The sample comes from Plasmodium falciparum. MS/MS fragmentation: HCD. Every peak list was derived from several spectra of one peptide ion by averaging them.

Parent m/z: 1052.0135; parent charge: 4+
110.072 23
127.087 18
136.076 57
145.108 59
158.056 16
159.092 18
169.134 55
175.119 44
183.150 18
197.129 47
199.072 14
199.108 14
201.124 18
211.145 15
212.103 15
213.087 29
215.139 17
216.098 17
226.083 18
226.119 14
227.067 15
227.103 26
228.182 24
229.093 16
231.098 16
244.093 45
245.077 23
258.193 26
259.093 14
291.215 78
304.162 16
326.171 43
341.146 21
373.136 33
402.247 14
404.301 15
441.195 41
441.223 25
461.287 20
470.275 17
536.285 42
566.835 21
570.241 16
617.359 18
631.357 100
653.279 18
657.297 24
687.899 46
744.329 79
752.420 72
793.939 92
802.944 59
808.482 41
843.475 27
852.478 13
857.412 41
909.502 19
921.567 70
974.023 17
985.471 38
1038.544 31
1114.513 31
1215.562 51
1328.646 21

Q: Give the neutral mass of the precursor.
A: 4204.025 Da; that is (m/z − 1.00728) times 4.

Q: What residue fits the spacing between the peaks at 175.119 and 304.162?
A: The gap comes to 129.043. The residue that fits is glutamate (E), residue mass 129.043.

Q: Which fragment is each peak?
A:
y1: 175.119
y2: 304.162
y3: 441.223
y5: 657.297
y6: 744.329
y7: 857.412
y8: 985.471
y9: 1114.513
y10: 1215.562
y11: 1328.646
b1: 258.193
b3: 536.285
b4: 808.482
b5: 921.567
b5++: 461.287
b7++: 566.835
b8++: 631.357
b9++: 687.899
b10++: 752.420
b11++: 802.944
b12++: 852.478
b13++: 909.502
b14++: 974.023
b15++: 1038.544
b11-H2O++: 793.939
b12-H2O++: 843.475
internal PV-CO: 169.134
internal LP-CO: 183.150
internal PV: 197.129
internal TV: 201.124
internal LP: 211.145
internal PN: 212.103
internal ET-H2O: 213.087
internal TL: 215.139
internal NE-CO: 216.098
internal NE-H2O: 226.083
internal ED-H2O: 227.067
internal ET: 231.098
internal NE: 244.093
internal ED: 245.077
internal EE: 259.093
internal PVE: 326.171
internal PNE: 341.146
internal NEE: 373.136
internal PVED: 441.195
internal PVEDE: 570.241
imm(H): 110.072
imm(Y): 136.076
cleaved tag: 145.108

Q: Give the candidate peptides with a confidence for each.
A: [iTRAQ4plex]-IYDK[iTRAQ4plex]LPNEIETVNEEMPVEDETLTEQISSEHER
Estimated confidence: very strong

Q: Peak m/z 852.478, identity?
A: m/z 852.478 is identified as b12++, representing the first 12 residues (IYDKLPNEIETV), charge 2+.

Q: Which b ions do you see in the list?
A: b1, b3, b4, b5, b7, b8, b9, b10, b11, b12, b13, b14 and b15.

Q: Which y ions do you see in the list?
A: y1, y2, y3, y5, y6, y7, y8, y9, y10 and y11.